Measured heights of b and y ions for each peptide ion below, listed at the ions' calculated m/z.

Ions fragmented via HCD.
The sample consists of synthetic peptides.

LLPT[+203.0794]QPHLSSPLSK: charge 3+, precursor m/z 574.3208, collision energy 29
mass:147.113 intensity:120 id:y1
mass:227.175 intensity:740 id:b2
mass:234.145 intensity:180 id:y2
mass:444.282 intensity:200 id:y4
mass:483.274 intensity:100 id:y9^2
mass:531.314 intensity:100 id:y5
mass:547.304 intensity:170 id:y10^2
mass:618.346 intensity:230 id:y6
mass:731.430 intensity:130 id:y7
mass:747.894 intensity:270 id:y12^2
mass:868.489 intensity:50 id:y8
mass:965.541 intensity:1000 id:y9

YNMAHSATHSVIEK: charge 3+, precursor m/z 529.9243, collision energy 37
mass:147.113 intensity:600 id:y1
mass:276.155 intensity:470 id:y2
mass:278.114 intensity:1000 id:b2
mass:356.703 intensity:90 id:y6^2
mass:389.239 intensity:390 id:y3
mass:407.227 intensity:30 id:y7^2
mass:409.154 intensity:160 id:b3
mass:480.191 intensity:70 id:b4
mass:486.261 intensity:70 id:y9^2
mass:488.308 intensity:130 id:y4
mass:507.217 intensity:120 id:b9^2
mass:550.733 intensity:190 id:b10^2
mass:554.791 intensity:500 id:y10^2
mass:575.340 intensity:350 id:y5
mass:590.309 intensity:190 id:y11^2
mass:617.250 intensity:40 id:b5
mass:655.830 intensity:140 id:y12^2
mass:712.399 intensity:190 id:y6
mass:712.851 intensity:100 id:y13^2
mass:775.319 intensity:40 id:b7
mass:813.446 intensity:160 id:y7
mass:876.367 intensity:80 id:b8
mass:884.484 intensity:200 id:y8
mass:971.516 intensity:500 id:y9
mass:1108.575 intensity:100 id:y10
mass:1179.612 intensity:60 id:y11

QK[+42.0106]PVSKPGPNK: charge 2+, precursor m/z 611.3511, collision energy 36
mass:147.113 intensity:20 id:y1
mass:299.171 intensity:250 id:b2
mass:358.208 intensity:100 id:y3
mass:415.230 intensity:50 id:y4
mass:462.269 intensity:160 id:y9^2
mass:512.283 intensity:810 id:y5
mass:538.298 intensity:90 id:b10^2
mass:547.322 intensity:30 id:y10^2
mass:640.378 intensity:90 id:y6
mass:727.410 intensity:240 id:y7
mass:826.478 intensity:70 id:y8
mass:923.531 intensity:1000 id:y9

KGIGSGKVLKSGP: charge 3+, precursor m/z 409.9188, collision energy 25
mass:116.071 intensity:280 id:y1
mass:173.092 intensity:130 id:y2
mass:186.124 intensity:120 id:b2
mass:260.124 intensity:90 id:y3
mass:299.208 intensity:50 id:b3
mass:300.689 intensity:200 id:y6^2
mass:314.692 intensity:70 id:b7^2
mass:356.229 intensity:80 id:b4
mass:364.227 intensity:180 id:b8^2
mass:364.737 intensity:100 id:y7^2
mass:388.219 intensity:250 id:y4
mass:393.248 intensity:40 id:y8^2
mass:420.769 intensity:30 id:b9^2
mass:436.764 intensity:40 id:y9^2
mass:443.261 intensity:50 id:b5
mass:465.274 intensity:220 id:y10^2
mass:484.816 intensity:50 id:b10^2
mass:500.283 intensity:160 id:b6
mass:501.303 intensity:630 id:y5
mass:521.816 intensity:120 id:y11^2
mass:528.332 intensity:30 id:b11^2
mass:550.327 intensity:1000 id:y12^2
mass:556.843 intensity:110 id:b12^2
mass:600.372 intensity:300 id:y6
mass:628.378 intensity:190 id:b7
mass:785.488 intensity:10 id:y8
mass:840.530 intensity:20 id:b9
mass:929.541 intensity:30 id:y10

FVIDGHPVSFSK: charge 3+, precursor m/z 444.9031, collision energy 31
mass:147.113 intensity:440 id:y1
mass:234.145 intensity:180 id:y2
mass:247.144 intensity:270 id:b2
mass:332.687 intensity:60 id:y6^2
mass:381.213 intensity:70 id:y3
mass:401.216 intensity:130 id:y7^2
mass:429.727 intensity:160 id:y8^2
mass:468.245 intensity:200 id:y4
mass:487.241 intensity:400 id:y9^2
mass:543.783 intensity:580 id:y10^2
mass:567.314 intensity:70 id:y5
mass:593.317 intensity:130 id:y11^2
mass:664.366 intensity:1000 id:y6
mass:801.425 intensity:40 id:y7
mass:858.447 intensity:70 id:y8
mass:973.474 intensity:130 id:y9

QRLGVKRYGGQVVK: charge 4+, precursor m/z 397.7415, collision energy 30
mass:147.113 intensity:460 id:y1
mass:173.128 intensity:70 id:y3^2
mass:246.181 intensity:160 id:y2
mass:285.167 intensity:90 id:b2
mass:345.250 intensity:70 id:y3
mass:372.553 intensity:110 id:b10^3
mass:378.565 intensity:240 id:y10^3
mass:415.239 intensity:260 id:b11^3
mass:453.761 intensity:40 id:y8^2
mass:455.272 intensity:170 id:b4
mass:487.300 intensity:120 id:y13^3
mass:517.809 intensity:240 id:y9^2
mass:554.341 intensity:60 id:b5
mass:558.325 intensity:200 id:b10^2
mass:567.343 intensity:130 id:y10^2
mass:595.854 intensity:90 id:y11^2
mass:622.355 intensity:1000 id:b11^2
mass:671.889 intensity:260 id:b12^2